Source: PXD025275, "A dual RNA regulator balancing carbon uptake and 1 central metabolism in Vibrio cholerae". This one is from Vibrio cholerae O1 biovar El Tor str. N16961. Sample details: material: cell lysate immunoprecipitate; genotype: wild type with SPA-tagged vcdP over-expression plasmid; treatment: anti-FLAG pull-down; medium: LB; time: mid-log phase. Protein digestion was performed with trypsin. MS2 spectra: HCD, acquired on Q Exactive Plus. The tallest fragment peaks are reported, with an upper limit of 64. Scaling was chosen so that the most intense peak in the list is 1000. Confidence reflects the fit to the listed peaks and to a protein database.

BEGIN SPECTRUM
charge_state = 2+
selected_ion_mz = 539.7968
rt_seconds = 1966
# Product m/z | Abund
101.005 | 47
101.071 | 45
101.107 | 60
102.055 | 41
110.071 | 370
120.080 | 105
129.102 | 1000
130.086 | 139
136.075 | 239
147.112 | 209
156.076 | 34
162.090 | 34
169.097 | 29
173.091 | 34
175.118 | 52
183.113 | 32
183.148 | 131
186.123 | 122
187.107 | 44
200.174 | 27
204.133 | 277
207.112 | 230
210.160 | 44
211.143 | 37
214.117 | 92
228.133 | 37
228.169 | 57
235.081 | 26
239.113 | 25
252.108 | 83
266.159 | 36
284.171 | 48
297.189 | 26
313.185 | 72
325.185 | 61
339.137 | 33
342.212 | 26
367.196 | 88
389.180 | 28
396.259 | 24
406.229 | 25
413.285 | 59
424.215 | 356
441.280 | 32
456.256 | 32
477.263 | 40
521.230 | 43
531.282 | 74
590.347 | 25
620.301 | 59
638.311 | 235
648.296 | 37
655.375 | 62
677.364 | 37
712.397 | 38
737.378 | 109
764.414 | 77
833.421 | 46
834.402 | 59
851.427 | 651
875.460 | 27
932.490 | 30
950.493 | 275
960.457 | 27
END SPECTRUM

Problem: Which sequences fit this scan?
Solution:
1. KVNVVN[+0.9840]GYGK	98%

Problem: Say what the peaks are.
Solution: 129.102 y1-H2O, 851.427 y8, 424.215 y4, 204.133 y2, 950.493 y9, 136.075 immonium Y, 638.311 y6, 147.112 y1, 130.086 y1-NH3, 186.123 y2-H2O, 737.378 y7, 214.117 int(VN), 367.196 y3, 531.282 p-NH3²⁺, 313.185 int(VNV), 655.375 b6, 325.185 b3-NH3, 101.107 a1, 834.402 y8-NH3, 413.285 a4, 228.169 b2, 187.107 y2-NH3, 210.160 b2-H2O, 712.397 b7, 211.143 b2-NH3, 441.280 b4, 875.460 b8, 200.174 a2, 342.212 b3